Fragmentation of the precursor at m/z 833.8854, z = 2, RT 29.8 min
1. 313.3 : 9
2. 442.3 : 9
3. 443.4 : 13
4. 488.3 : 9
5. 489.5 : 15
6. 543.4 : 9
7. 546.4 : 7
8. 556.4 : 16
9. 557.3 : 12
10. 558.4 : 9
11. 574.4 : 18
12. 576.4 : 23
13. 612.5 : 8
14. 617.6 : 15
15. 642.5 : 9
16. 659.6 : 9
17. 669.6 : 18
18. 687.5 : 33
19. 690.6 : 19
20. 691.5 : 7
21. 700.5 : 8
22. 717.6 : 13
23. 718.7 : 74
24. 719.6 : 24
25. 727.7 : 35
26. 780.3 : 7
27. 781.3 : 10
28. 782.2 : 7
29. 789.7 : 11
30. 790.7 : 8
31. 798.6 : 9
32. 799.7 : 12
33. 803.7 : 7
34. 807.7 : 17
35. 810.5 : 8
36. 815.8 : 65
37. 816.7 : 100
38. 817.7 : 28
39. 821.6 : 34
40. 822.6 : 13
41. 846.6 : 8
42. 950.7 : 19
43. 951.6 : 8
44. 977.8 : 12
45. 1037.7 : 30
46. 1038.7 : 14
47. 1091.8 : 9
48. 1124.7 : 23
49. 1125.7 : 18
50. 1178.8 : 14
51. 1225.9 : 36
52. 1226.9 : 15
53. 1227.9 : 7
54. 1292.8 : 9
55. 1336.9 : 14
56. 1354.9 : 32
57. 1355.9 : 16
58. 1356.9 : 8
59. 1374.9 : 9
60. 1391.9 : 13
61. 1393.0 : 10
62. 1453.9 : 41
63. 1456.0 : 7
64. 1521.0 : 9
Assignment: NVVETSSEMNSNVEK, confident, 99%
PTMs: none
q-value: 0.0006
Neutral mass: 1665.756 Da
Residues the ladder does not order: N1-V2
Fragment assignments:
- 489.5: y4
- 576.4: y5
- 690.6: y6
- 821.6: y7
- 950.7: y8
- 1037.7: y9
- 1124.7: y10
- 1225.9: y11
- 1354.9: y12
- 1453.9: y13
- 727.7: y13^2
- 313.3: b3
- 442.3: b4
- 543.4: b5
- 717.6: b7
- 846.6: b8
- 977.8: b9
- 1178.8: b11
- 1292.8: b12
- 1391.9: b13
- 1521.0: b14
- 803.7: y7-H2O
- 718.7: y13-H2O^2
- 612.5: b6-H2O
- 700.5: b7-NH3
- 1374.9: b13-NH3
- 691.5: y6 13C
- 822.6: y7 13C
- 951.6: y8 13C
- 1038.7: y9 13C
- 1125.7: y10 13C
- 1226.9: y11 13C
- 1355.9: y12 13C
- 1393.0: b13 13C

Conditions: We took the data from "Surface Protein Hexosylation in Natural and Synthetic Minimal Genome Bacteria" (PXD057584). The study covers Mycoplasmoides genitalium G37 and Mycoplasma mycoides subsp. capri str. GM12. Sample details: strain: JCVI-Syn3A; material: membrane-enriched cell fraction; genotype: synthetic minimal genome; medium: SP4 medium with 3 mg/mL maltose; time: stationary phase; extract: trypsin/Lys-C digest, C18 cleanup. Protease: trypsin. What were the spectra measured on? LTQ Orbitrap Velos Pro. Low-resolution MS/MS; allow 0.5 m/z on fragment masses.